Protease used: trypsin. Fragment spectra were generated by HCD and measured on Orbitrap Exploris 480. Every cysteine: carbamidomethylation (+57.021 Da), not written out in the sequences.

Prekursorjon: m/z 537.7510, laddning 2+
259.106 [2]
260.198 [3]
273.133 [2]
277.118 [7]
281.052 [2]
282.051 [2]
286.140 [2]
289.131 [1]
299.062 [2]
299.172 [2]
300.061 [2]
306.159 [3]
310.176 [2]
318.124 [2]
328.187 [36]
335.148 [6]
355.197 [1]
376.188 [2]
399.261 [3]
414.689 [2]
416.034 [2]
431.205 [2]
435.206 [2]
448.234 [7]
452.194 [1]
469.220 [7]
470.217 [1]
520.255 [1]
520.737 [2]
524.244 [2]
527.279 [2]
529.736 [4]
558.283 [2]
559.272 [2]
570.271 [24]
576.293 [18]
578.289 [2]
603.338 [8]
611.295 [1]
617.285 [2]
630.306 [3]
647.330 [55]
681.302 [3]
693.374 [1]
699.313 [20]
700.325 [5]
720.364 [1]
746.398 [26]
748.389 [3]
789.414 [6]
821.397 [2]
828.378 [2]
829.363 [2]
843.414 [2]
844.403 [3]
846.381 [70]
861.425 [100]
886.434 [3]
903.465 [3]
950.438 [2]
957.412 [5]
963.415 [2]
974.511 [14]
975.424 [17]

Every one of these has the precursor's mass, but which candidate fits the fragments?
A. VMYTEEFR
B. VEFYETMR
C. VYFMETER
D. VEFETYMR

VEFETYMR, option D.

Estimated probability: 99%
Peak annotations: 289.131 is y2-NH3; 306.159 is y2; 376.188 is b3; 414.689 is y6-H2O 2+; 452.194 is y3-NH3; 469.220 is y3; 570.271 is y4; 681.302 is y5-H2O; 699.313 is y5; 828.378 is y6-H2O; 846.381 is y6; 957.412 is y7-H2O; 975.424 is y7
Probably mixed in: VLDVAQLCR/2 at m/z 537.29, with 328.187 is b3; 335.148 is y2; 448.234 is y3; 576.293 is y4; 647.330 is y5; 746.398 is y6; 861.425 is y7; 974.511 is y8